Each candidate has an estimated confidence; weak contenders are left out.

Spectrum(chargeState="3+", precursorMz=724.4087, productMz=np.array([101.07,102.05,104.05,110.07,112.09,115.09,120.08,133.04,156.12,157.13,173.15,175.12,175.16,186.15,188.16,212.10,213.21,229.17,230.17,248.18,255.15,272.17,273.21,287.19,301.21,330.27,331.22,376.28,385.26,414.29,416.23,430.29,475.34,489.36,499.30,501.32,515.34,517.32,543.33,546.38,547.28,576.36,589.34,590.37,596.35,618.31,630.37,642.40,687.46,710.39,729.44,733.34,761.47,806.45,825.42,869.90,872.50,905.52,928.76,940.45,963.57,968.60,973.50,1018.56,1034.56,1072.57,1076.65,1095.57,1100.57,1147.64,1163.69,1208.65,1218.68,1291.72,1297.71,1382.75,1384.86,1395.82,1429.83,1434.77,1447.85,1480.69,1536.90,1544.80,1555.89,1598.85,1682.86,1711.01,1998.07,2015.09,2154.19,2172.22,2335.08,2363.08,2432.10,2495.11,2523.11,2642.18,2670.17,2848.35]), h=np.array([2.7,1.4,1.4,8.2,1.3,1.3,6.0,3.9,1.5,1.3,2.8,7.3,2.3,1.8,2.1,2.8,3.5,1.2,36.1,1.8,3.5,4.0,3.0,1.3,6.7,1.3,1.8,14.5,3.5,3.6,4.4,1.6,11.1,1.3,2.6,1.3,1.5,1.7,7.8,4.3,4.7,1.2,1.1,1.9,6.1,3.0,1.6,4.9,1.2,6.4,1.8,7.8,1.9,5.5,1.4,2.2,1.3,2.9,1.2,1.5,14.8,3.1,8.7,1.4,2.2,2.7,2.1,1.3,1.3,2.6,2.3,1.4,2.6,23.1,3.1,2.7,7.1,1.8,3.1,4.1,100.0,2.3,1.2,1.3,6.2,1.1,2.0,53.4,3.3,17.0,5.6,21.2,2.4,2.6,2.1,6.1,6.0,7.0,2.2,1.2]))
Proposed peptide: [TMT6plex]-NFK[TMT6plex]DISSC[Carbamidomethyl]SQGIK[TMT6plex] 0.90
Error: +0.8 ppm; Bond coverage: 7 of 12; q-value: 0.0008; Organism: Homo sapiens; Measured neutral mass: 2170.204 Da; Order not shown by the fragments: N1-D4, S7-C8, S9-Q10
Peaks accounted for:
mz,ion
376.28,y1+
489.36,y2+
546.38,y3+
761.47,y5+
1095.57,y8+
1208.65,y9+
963.57,b4+
1076.65,b5+
1163.69,b6+
1682.86,b11+
101.07,Q immonium
120.08,F immonium
133.04,C(cam) immonium
230.17,whole tag

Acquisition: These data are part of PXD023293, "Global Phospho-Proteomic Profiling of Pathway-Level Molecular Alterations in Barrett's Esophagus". Source organism: Homo sapiens. Sample conditions: material: esophageal biopsy; multiplexed: Barrett's esophagus, paired adjacent normal and non-Barrett's control biopsies. Digestion of the proteins employed trypsin. Instrument = Q Exactive HF-X. Peaks come from MaxQuant's processed lists, in which most multiply charged fragments are given as 1+.